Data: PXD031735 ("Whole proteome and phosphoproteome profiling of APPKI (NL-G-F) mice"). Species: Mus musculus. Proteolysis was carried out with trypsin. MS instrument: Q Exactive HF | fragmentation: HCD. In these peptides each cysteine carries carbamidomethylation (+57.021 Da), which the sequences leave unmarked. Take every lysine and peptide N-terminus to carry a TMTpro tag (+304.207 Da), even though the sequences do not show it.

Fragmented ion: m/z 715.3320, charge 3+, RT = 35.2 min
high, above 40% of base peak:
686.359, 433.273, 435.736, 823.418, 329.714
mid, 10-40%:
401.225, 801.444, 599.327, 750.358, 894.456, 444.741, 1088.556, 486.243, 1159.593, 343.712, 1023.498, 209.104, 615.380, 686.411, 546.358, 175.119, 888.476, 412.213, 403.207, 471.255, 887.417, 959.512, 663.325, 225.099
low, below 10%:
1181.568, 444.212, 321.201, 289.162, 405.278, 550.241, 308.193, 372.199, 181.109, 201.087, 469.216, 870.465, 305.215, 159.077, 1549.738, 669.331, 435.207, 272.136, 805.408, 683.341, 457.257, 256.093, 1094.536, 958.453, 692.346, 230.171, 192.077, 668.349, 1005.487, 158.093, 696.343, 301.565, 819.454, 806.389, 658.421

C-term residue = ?
Arginine (R).

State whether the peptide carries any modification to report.
Yes, the peptide is modified: phosphorylation on S3 and oxidation on M14.

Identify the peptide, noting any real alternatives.
QLS[Phospho]ADSAEAHSLNM[Oxidation]NR (98%)

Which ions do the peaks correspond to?
y1-NH3	158.09
y1	175.12
y2-NH3	272.14
y2	289.16
intact tag	305.22
y3-CH4SO	372.20
a1	405.28
y7-CH4SO^2	412.21
b1	433.27
y7-H2O^2	435.21
y7^2	444.21
y4-CH4SO	486.24
b2	546.36
y4	550.24
y5-CH4SO	599.33
b3-H3PO4	615.38
y5	663.33
y6-CH4SO	686.36
b4-H3PO4	686.41
b11-H3PO4^2	692.35
y6	750.36
b5-H3PO4	801.44
y7-CH4SO	823.42
y7	887.42
b6-H3PO4	888.48
y8-CH4SO	894.46
y8	958.45
b7-H3PO4	959.51
y9-CH4SO	1023.50
b8-H3PO4	1088.56
y10-CH4SO	1094.54
b9-H3PO4	1159.59
y11-CH4SO	1181.57